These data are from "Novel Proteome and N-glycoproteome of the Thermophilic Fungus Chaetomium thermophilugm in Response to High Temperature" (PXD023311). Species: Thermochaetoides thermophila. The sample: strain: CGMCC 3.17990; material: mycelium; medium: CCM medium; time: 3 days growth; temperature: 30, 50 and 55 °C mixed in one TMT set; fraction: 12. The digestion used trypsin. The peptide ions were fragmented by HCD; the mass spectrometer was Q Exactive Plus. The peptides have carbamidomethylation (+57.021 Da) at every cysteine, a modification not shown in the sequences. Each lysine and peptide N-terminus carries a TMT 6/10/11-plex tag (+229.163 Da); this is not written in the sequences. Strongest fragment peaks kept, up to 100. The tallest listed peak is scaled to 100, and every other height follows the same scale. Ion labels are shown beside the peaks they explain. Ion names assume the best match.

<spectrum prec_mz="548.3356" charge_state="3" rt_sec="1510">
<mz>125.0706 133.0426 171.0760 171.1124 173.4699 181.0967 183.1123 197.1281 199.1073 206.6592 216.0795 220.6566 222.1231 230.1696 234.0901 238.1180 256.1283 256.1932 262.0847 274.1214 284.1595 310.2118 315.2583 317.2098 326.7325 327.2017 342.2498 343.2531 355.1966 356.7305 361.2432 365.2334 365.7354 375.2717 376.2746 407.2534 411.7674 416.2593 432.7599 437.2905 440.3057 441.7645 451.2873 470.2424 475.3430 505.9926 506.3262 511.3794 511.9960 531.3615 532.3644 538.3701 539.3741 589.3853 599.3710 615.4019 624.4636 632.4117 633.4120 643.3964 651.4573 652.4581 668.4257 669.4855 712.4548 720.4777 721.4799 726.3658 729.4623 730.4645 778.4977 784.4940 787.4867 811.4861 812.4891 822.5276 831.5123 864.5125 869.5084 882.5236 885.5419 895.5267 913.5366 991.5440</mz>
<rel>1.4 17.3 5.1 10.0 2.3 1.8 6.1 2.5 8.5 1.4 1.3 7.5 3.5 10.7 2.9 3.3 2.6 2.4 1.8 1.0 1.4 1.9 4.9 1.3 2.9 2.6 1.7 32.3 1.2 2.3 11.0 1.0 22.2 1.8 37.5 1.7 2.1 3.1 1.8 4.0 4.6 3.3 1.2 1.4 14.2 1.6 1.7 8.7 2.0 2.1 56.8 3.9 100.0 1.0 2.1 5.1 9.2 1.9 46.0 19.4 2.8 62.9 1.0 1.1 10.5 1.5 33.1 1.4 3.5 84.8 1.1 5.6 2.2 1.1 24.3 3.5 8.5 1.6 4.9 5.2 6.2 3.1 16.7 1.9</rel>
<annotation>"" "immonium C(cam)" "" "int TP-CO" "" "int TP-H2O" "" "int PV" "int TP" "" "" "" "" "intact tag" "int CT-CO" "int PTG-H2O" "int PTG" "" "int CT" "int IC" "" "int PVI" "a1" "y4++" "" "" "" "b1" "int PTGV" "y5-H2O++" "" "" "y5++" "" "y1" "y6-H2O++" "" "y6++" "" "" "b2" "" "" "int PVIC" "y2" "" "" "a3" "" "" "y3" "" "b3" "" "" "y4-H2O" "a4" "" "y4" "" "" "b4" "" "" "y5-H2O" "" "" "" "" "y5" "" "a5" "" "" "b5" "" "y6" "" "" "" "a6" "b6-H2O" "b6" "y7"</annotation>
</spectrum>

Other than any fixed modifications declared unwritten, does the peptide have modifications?
No modification to report.

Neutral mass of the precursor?
1641.985 Da, from (m/z − 1.00728) × 3.

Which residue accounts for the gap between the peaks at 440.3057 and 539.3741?
With a residue mass of 99.0684, valine (V) matches the gap of 99.0684.

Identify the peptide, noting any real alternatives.
  LPVICTPTGVK (99%)

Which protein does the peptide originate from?
Phosphoacetylglucosamine mutase (CTHT_0052760, G0SDR9, Chaetomium thermophilum), residues 357 to 367.